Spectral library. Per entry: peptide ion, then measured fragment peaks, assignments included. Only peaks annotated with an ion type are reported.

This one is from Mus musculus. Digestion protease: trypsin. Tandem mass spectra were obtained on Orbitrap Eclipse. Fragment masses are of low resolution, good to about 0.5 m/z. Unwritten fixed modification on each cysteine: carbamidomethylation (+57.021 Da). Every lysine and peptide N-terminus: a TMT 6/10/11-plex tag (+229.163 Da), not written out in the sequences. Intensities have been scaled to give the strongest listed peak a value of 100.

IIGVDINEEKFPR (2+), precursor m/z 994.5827
255.13: 7.4 y2-NH3
272.18: 24.2 y2
315.30: 87.6 a1
343.33: 100.0 b1
419.33: 9.1 y3
428.36: 9.9 a2
456.33: 30.9 b2
513.37: 32.5 b3
514.46: 3.6 b3 M+1
584.50: 8.4 a4
612.47: 11.8 b4
631.54: 6.9 y8(2+)
727.61: 40.9 b5
759.57: 8.7 y4-NH3
776.67: 29.7 y4
785.51: 5.7 b10(2+)
905.63: 21.6 y5
954.57: 6.0 b7
1034.53: 5.6 y6
1083.62: 5.9 b8
1131.67: 7.8 y7-NH3
1148.65: 10.1 y7
1212.63: 6.3 b9
1244.66: 8.6 y8-NH3
1261.75: 56.3 y8
1262.73: 7.1 y8 M+1
1359.70: 6.0 y9-NH3
1376.71: 14.3 y9
1377.63: 4.0 y9 M+1
Confidence in the match: 99%

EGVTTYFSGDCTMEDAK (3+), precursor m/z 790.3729
359.39: 31.9 b1 or b5(2+)
376.29: 79.3 y1
416.18: 31.5 b2
447.48: 100.0 y2
448.28: 22.6 y2 M+1
562.32: 63.6 y3
598.41: 27.2 b4-H2O
616.25: 73.1 b4
691.51: 69.0 y4
692.33: 29.4 y4 M+1
699.34: 22.3 b5-H2O
717.40: 92.7 b5
718.51: 24.1 b5 M+1
822.34: 46.3 y5
880.45: 59.5 b6
881.44: 20.4 b6 M+1
923.35: 25.6 y6
1027.60: 41.4 b7
1028.51: 29.2 b7 M+1
1114.50: 10.5 b8
1286.60: 9.2 b10
Confidence in the match: 99%

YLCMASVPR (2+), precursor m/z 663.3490
254.14: 8.3 y2-H2O
255.19: 100.0 y2-NH3
365.19: 21.2 a1
393.22: 50.2 b1
506.36: 40.6 b2
529.29: 17.0 y5
654.39: 23.6 p-H2O(2+)
660.46: 14.9 y6
666.43: 45.2 b3
797.42: 31.1 b4
820.52: 38.8 y7
868.41: 65.0 b5
933.50: 65.4 y8
937.38: 63.7 b6-H2O
955.43: 80.6 b6
1036.54: 34.5 b7-H2O
1054.64: 20.9 b7
Confidence in the match: 99%

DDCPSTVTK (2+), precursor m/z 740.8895
345.14: 38.3 b1
376.25: 51.5 y1
377.23: 4.1 y1 M+1
459.32: 6.0 y2-H2O
460.21: 100.0 b2
461.27: 5.0 b2 M+1
477.29: 37.1 y2
576.33: 28.2 y3
592.24: 31.8 a3
620.17: 36.5 b3
731.87: 25.4 p-H2O(2+)
764.36: 7.0 y5
776.28: 7.2 a5
804.24: 8.1 b5
861.52: 50.8 y6
877.32: 16.1 a6
905.34: 23.6 b6
976.47: 11.8 a7
1004.52: 17.6 b7 or y7-NH3
1021.58: 37.0 y7
1022.58: 2.9 y7 M+1
1087.55: 8.0 b8-H2O
1105.57: 10.7 b8
1119.49: 5.1 y8-NH3
1136.63: 12.6 y8
Confidence in the match: 99%

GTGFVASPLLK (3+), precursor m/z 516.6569
346.19: 6.5 b5(2+)
350.32: 20.1 y4(2+)
376.25: 59.5 y1
377.24: 11.7 y1 M+1
388.27: 3.2 b2
393.79: 2.7 y5(2+)
416.32: 3.0 b7-H2O(2+)
445.23: 17.3 b3
446.15: 3.6 b3 M+1
489.41: 96.5 y2
490.38: 13.5 y2 M+1
564.30: 24.2 a4
592.35: 100.0 b4
593.45: 10.4 b4 M+1
602.46: 39.9 y3
603.50: 9.6 y3 M+1
663.40: 13.3 a5
691.46: 63.3 b5
692.56: 13.6 b5 M+1
699.52: 52.7 y4
700.53: 13.9 y4 M+1
762.63: 40.8 b6
786.52: 9.6 y5
787.34: 4.8 y5 M+1
831.40: 19.9 b7-H2O
832.48: 5.5 b7-H2O M+1
849.43: 19.1 b7
850.49: 6.6 b7 M+1
1059.63: 2.6 b9
Confidence in the match: 99%